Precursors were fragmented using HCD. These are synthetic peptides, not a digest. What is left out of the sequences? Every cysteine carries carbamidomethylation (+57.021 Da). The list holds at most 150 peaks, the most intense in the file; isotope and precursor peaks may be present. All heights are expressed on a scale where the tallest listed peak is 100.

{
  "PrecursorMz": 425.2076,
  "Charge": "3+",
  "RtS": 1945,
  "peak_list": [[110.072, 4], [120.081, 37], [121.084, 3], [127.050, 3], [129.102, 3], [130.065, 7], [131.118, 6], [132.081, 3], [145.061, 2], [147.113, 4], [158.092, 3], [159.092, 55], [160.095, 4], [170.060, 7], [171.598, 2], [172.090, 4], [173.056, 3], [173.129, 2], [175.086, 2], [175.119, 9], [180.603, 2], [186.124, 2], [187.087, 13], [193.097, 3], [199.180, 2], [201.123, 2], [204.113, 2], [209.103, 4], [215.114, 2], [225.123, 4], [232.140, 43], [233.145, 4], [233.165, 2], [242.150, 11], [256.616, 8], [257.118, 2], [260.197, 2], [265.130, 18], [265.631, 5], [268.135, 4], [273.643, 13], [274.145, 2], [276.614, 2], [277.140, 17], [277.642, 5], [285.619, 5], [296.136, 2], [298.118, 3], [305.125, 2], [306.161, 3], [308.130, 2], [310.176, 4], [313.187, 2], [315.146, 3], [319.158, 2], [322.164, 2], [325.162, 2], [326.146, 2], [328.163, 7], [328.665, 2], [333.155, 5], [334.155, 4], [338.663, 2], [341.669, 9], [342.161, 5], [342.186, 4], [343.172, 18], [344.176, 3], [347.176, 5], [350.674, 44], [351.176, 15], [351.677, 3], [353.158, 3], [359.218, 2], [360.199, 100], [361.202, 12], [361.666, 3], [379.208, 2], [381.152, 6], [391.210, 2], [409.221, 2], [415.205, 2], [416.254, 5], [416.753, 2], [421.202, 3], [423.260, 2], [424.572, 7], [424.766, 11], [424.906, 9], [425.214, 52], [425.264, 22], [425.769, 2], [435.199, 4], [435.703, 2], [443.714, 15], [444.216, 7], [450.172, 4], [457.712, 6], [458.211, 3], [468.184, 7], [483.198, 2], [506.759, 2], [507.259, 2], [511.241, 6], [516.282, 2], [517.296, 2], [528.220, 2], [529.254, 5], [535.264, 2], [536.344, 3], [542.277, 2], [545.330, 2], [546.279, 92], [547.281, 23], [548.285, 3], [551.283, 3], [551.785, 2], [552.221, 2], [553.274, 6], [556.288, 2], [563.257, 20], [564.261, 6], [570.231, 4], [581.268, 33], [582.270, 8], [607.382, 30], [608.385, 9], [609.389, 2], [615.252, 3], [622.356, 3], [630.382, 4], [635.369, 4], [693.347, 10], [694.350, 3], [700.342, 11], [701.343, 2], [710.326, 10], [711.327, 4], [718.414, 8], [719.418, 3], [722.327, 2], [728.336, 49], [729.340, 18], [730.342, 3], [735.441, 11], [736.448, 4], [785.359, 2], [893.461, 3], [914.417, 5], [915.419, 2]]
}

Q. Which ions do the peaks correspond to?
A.
110.072 immonium H
120.081 immonium F
121.084 immonium F 13C
145.061 a2
158.092 y1-NH3
159.092 immonium W
160.095 immonium W 13C
172.090 y3-NH3++
173.056 b2
173.129 int(SL-CO)
175.119 y1
180.603 y3++
201.123 int(SL)
209.103 int(AH)
215.114 y2-NH3
232.140 y2
233.145 y2 13C
265.130 y4-NH3++
265.631 y4-NH3++ 13C
273.643 y4++
274.145 y4++ 13C
296.136 int(AHS)
306.161 int(FW-CO)
315.146 int(WQ)
334.155 int(FW)
338.663 y5-NH3++
342.186 y3-H2O
343.172 y3-NH3
344.176 y8+++
347.176 y5++
353.158 a4
360.199 y3
361.202 y3 13C
381.152 b4
409.221 int(AHSL)
450.172 b5-H2O
457.712 b8++
458.211 b8++ 13C
468.184 b5
506.759 y8-H2O++
529.254 y4-NH3
542.277 y9-H2O++
546.279 y4
547.281 y4 13C
548.285 y4 13C2
551.283 y9++
551.785 y9++ 13C
553.274 a6
563.257 b6-H2O
564.261 b6-H2O 13C
581.268 b6
582.270 b6 13C
693.347 y5
694.350 y5 13C
700.342 a7
701.343 a7 13C
710.326 b7-H2O
711.327 b7-H2O 13C
728.336 b7
729.340 b7 13C
730.342 b7 13C2
893.461 y7
914.417 b8
915.419 b8 13C

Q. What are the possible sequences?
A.
1. GDAHSLFWQGR (0.99)